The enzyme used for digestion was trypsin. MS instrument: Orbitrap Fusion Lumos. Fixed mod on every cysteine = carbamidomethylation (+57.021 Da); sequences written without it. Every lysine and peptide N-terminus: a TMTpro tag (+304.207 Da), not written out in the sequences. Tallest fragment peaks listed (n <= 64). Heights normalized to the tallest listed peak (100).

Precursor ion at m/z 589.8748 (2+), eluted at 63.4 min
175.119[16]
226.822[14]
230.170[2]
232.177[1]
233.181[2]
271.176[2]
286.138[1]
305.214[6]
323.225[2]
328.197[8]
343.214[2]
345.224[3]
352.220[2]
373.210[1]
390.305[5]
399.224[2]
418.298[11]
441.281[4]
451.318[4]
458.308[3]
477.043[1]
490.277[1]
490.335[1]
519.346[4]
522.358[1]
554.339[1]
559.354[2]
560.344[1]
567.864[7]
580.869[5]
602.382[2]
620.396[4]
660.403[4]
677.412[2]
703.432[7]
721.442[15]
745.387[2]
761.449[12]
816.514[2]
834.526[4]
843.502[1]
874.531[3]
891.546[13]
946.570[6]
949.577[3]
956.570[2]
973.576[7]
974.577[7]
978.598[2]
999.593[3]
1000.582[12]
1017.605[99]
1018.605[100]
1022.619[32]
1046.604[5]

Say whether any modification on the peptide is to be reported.
No, none to report.

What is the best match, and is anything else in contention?
1) ITTTIGLR 99%

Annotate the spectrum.
y1 at 175.119 | b4 at 721.442 | b6 at 891.546 | y7 at 761.449 | b1 at 418.298 | y3-NH3 at 328.197 | b4-H2O at 703.432 | whole tag at 305.214 | precursor-H2O 2+ at 580.869 | a1 at 390.305 | b5 at 834.526 | b3 at 620.396 | y6 at 660.403 | y4-NH3 at 441.281 | b2 at 519.346 | y4 at 458.308 | y3 at 345.224 | b3-H2O at 602.382 | y5 at 559.354 | b5-H2O at 816.514 | y2-NH3 at 271.176 | int. TTIG at 373.210

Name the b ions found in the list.
b1, b2, b3, b4, b5 and b6.